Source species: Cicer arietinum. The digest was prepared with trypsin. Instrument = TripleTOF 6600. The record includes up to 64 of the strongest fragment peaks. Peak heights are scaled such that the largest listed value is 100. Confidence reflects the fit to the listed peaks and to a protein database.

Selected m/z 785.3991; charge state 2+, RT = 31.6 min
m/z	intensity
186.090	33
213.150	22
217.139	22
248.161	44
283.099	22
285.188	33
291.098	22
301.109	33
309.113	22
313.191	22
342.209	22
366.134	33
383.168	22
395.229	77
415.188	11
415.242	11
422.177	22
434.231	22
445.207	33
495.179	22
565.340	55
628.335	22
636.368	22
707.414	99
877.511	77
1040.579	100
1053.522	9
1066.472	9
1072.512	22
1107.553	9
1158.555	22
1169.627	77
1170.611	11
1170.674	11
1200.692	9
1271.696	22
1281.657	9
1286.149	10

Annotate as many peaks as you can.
{"y2 +TK": 248.16, "y3 +F": 395.23, "y5 +GI": 565.34, "y6 +A": 636.37, "y7 +A": 707.41, "y9 +GL": 877.51, "y10 +Y": 1040.58, "y11 +E": 1169.63, "b2 +AN": 186.09, "b3-NH3": 283.10, "b4-H2O": 383.17, "b12-NH3": 1158.56}

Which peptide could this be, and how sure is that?
#1 ANNTEYGLAAGIFTK, very high, 99%

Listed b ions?
b2.

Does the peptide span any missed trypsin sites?
Zero.

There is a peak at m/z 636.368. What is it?
For m/z 636.368, the assignment is y6: the last 6 residues (AGIFTK), charge 1+.

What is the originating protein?
aldehyde dehydrogenase (NAD(+)) (LOC101492709, A0A1S2YTV6), residues 458 to 472.